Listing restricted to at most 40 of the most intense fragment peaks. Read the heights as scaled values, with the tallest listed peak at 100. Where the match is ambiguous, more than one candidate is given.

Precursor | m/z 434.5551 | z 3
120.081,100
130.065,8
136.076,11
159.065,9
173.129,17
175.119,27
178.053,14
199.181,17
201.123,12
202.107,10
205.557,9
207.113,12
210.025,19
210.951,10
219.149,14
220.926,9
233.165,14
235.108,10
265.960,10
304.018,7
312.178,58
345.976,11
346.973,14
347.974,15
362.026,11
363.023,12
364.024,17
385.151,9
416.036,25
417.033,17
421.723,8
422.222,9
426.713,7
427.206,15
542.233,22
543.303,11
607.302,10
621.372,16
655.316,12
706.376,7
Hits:
#1 EGFSLLIDN[+0.9840]HR - 99%
Chemical formula: C57H88N16O19
Monoisotopic mass: 1300.6412 Da
Mass error: +1.8 ppm
Backbone bonds with an ion: 5 of 10
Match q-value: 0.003
Observed mass: 1300.643 Da
Stretches of unproven order: E1-L6
Fragment annotation:
120.081,100 = F immonium
130.065,8 = n/a
136.076,11 = n/a
159.065,9 = n/a
173.129,17 = n/a
175.119,27 = y1
178.053,14 = n/a
199.181,17 = n/a
201.123,12 = n/a
202.107,10 = n/a
205.557,9 = n/a
207.113,12 = n/a
210.025,19 = n/a
210.951,10 = n/a
219.149,14 = n/a
220.926,9 = n/a
233.165,14 = n/a
235.108,10 = n/a
265.960,10 = n/a
304.018,7 = n/a
312.178,58 = y2
345.976,11 = n/a
346.973,14 = n/a
347.974,15 = n/a
362.026,11 = n/a
363.023,12 = n/a
364.024,17 = n/a
385.151,9 = n/a
416.036,25 = n/a
417.033,17 = n/a
421.723,8 = n/a
422.222,9 = n/a
426.713,7 = n/a
427.206,15 = y3
542.233,22 = y4
543.303,11 = n/a
607.302,10 = n/a
621.372,16 = n/a
655.316,12 = y5
706.376,7 = n/a

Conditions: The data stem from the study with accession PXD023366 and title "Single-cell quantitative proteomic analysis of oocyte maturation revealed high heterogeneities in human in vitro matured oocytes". The sample comes from Homo sapiens. Sample details: material: oocyte (single cell); time: metaphase II; treatment: in vivo maturation. Protein digestion was performed with trypsin. The instrument in this experiment was Q Exactive HF; ions were fragmented by HCD.